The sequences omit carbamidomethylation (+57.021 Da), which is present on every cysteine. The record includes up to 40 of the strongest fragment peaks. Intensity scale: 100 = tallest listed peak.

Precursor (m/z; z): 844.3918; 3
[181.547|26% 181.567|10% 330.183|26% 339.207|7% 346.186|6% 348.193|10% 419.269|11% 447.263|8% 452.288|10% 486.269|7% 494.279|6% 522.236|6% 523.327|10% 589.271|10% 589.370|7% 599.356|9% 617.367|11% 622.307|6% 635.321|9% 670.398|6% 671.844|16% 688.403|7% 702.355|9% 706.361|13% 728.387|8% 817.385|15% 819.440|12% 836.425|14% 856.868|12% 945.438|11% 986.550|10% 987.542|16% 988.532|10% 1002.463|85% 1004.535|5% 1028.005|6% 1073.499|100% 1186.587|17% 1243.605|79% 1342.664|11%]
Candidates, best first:
  EGM[Oxidation]TKDECLQFTANALALAM[Oxidation]ER (60%)
Observed mass: 2530.154 Da
Peak assignments:
[181.547|26%(unknown) 181.567|10%(unknown) 330.183|26%(unknown) 339.207|7%(unknown) 346.186|6%(unknown) 348.193|10%(unknown) 419.269|11%(unknown) 447.263|8%(unknown) 452.288|10%(unknown) 486.269|7%(unknown) 494.279|6%(unknown) 522.236|6%(y4) 523.327|10%(unknown) 589.271|10%(unknown) 589.370|7%(unknown) 599.356|9%(unknown) 617.367|11%(unknown) 622.307|6%(unknown) 635.321|9%(y5) 670.398|6%(unknown) 671.844|16%(unknown) 688.403|7%(unknown) 702.355|9%(unknown) 706.361|13%(y6) 728.387|8%(unknown) 817.385|15%(unknown) 819.440|12%(y7) 836.425|14%(unknown) 856.868|12%(b15^2) 945.438|11%(unknown) 986.550|10%(unknown) 987.542|16%(unknown) 988.532|10%(unknown) 1002.463|85%(unknown) 1004.535|5%(y9) 1028.005|6%(unknown) 1073.499|100%(unknown) 1186.587|17%(unknown) 1243.605|79%(unknown) 1342.664|11%(unknown)]

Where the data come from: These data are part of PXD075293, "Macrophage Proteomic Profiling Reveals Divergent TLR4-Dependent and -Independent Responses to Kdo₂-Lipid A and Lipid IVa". Species: Mus musculus. Immortalized mouse bone-marrow-derived macrophages were stimulated with hexa-acylated Kdo2-lipid A or tetra-acylated lipid IVa extracellularly, by transfection, or by Pam3CSK4 priming followed by transfection (non-canonical inflammasome stimulation), and profiled by label-free proteomics. These runs are a pilot comparing acyloxyacyl hydrolase (AOAH) knockout and wild-type macrophages under double stimulation with Kdo2-lipid A. Sample details: strain: immortalized bone-marrow-derived macrophages (iBMDM); material: cells; genotype: wild type; treatment: Pam3CSK4 priming then transfected Kdo2-lipid A (double stimulation); time: 6 h priming then 24 h transfection. Digestion was done with trypsin. Fragmentation by HCD; spectra measured on LTQ Orbitrap Elite.